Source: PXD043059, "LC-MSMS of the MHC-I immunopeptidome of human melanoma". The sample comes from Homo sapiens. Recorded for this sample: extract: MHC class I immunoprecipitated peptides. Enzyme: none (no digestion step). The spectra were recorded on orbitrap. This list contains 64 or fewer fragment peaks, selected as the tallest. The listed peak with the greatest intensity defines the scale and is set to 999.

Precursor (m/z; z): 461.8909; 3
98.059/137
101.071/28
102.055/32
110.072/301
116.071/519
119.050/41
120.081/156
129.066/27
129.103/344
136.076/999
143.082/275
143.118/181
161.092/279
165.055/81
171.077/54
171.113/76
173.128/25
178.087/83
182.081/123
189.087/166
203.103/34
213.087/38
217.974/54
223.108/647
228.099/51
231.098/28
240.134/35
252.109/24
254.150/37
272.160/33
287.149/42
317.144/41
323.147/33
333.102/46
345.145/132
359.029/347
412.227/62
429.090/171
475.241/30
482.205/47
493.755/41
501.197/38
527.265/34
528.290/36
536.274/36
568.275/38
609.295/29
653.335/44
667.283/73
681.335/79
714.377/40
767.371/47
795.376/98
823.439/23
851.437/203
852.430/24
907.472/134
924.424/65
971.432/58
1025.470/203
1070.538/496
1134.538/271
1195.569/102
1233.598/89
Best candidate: STGLTEKANHYY
ID confidence: 0.99
Next best: none close
Modifications: none
Formula: C61H90N16O21
Explained intensity: 35%
Cleavages seen: 8 of 11
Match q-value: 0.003
Protein's organism: Homo sapiens
Measured neutral mass: 1382.651 Da
Order not fixed by the main ion series: S1-T2, G3-L4, A8-N9
Fragment annotation:
imm E 102.055
imm H 110.072
imm Y 136.076
a2+ 161.092
b2-H2O+ 171.077
y1+ 182.081
b2+ 189.087
b3-H2O+ 228.099
internal-TGL-H2O 254.150
internal-TGL 272.160
internal-ANH 323.147
y2+ 345.145
y3+ 482.205
y5+ 667.283
y6+ 795.376
y7+ 924.424
y8+ 1025.470
y10+ 1195.569